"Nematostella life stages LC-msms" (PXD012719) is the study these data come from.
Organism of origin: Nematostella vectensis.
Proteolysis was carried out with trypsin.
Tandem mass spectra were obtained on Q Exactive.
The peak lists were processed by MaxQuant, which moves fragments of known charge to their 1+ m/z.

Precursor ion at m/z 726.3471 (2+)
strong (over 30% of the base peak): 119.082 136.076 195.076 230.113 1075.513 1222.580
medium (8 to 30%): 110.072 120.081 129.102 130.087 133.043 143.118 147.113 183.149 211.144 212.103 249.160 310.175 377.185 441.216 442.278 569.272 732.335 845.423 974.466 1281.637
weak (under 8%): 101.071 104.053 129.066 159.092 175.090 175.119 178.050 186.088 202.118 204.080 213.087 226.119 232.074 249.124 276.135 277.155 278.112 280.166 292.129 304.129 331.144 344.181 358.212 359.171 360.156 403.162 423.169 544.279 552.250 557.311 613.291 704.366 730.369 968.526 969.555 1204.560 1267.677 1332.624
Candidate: TQFTELYQMYK
Probability: 99%
Runners-up: none
Theoretical neutral mass: 1450.6803 Da
Matched intensity: 64%
Protein: Uncharacterized protein (NEMVEDRAFT_v1g171362, A7SJR5)
Residues: 689-699
Protein's organism: Nematostella vectensis
Residues whose order the peaks leave open: T1-Q2
Peak identities: [(101.071, "imm(Q)"), (104.053, "imm(M)"), (120.081, "imm(F)"), (129.102, "y1-H2O"), (130.087, "y1-NH3"), (136.076, "imm(Y)"), (147.113, "y1"), (202.118, "a2"), (212.103, "b2-H2O"), (213.087, "b2-NH3"), (230.113, "b2"), (249.124, "internal FT"), (249.160, "internal LY-CO"), (276.135, "internal QF"), (277.155, "internal LY"), (292.129, "internal YQ"), (310.175, "y2"), (344.181, "internal TEL"), (359.171, "b3-H2O"), (360.156, "b3-NH3"), (377.185, "b3"), (423.169, "internal YQM"), (441.216, "y3"), (552.250, "y4-NH3"), (569.272, "y4"), (732.335, "y5"), (845.423, "y6"), (974.466, "y7"), (1075.513, "y8"), (1204.560, "y9-H2O"), (1222.580, "y9"), (1332.624, "y10-H2O")]